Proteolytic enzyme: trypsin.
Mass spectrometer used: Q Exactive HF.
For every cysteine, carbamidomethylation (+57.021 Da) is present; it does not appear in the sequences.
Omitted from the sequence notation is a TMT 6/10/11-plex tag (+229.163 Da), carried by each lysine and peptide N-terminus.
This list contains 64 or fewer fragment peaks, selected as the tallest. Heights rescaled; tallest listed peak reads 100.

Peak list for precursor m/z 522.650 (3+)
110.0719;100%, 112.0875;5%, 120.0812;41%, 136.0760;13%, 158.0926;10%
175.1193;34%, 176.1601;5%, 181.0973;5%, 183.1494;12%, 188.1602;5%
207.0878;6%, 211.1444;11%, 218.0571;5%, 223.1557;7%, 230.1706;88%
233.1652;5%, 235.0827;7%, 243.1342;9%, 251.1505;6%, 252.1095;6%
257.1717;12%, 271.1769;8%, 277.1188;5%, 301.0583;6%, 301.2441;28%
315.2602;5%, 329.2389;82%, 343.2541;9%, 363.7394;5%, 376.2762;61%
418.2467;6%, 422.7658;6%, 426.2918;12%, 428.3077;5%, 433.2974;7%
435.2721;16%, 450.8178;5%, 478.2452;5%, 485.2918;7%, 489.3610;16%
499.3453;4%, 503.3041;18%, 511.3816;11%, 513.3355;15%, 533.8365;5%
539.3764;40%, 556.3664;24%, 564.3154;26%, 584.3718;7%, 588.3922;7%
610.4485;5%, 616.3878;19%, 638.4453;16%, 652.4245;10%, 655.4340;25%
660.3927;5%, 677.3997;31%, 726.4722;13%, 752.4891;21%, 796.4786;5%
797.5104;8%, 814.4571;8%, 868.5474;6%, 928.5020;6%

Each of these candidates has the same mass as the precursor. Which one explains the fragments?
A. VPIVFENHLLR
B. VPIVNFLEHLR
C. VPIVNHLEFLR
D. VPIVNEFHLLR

C fits best. Series b and y, matched ions: 6 for A, 8 for B, 11 for C and 8 for D.

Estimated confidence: 0.99
Annotation:
175.1193 y1
435.2721 y3
564.3154 y4
677.3997 y5
814.4571 y6
928.5020 y7
329.2389 b1
426.2918 b2
539.3764 b3
638.4453 b4
752.4891 b5
158.0926 y1-17
271.1769 y2-17
418.2467 y3-17
301.2441 a1
511.3816 a3
610.4485 a4
183.1494 int(PI-28)
211.1444 int(PI)
223.1557 int(HL-28)
243.1342 int(LE)
251.1505 int(HL)
252.1095 int(NH)
277.1188 int(EF)
110.0719 immonium H
112.0875 immonium R-17
120.0812 immonium F
230.1706 intact tag